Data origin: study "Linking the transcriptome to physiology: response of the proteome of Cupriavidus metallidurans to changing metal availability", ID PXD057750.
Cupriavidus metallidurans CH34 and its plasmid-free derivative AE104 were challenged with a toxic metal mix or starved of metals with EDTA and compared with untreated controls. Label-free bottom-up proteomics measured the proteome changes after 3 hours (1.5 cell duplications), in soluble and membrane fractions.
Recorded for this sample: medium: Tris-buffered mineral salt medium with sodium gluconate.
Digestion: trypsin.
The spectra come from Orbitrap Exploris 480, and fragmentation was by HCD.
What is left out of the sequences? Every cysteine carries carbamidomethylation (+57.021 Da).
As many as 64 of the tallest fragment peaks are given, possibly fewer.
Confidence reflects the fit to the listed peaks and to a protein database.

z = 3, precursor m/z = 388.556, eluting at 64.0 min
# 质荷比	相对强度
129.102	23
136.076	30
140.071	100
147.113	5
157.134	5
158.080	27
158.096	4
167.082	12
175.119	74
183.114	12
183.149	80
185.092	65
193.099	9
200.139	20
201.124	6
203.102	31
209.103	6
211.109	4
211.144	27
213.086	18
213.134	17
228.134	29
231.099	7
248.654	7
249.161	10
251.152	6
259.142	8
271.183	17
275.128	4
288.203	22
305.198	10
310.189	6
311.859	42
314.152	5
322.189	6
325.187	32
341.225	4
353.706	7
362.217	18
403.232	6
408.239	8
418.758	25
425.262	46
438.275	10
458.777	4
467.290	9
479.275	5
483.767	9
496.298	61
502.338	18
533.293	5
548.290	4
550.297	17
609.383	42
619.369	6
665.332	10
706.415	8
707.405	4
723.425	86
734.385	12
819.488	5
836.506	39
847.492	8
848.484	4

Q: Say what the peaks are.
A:
ion	m/z
y_1	175.12
y_2	288.20
y_3	425.26
y_3++	213.13
y_4	496.30
y_4++	248.65
y_5	609.38
y_5++	305.20
y_6	723.43
y_6++	362.22
y_7	836.51
y_7++	418.76
y_8++	467.29
y_8+++	311.86
b_2	231.10
y_3-NH3	408.24
y_4-NH3	479.28
y_6-NH3++	353.71
y_7-NH3	819.49
b_2-H2O	213.09
a_2	203.10
int(PL-CO)	183.15
int(LN-CO)	200.14
int(AH)	209.10
int(PL)	211.14
int(LN)	228.13
int(HL)	251.15
int(LAH)	322.19
int(PLN)	325.19

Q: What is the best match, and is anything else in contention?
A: ETPLNLAHLR
Reliability: 99%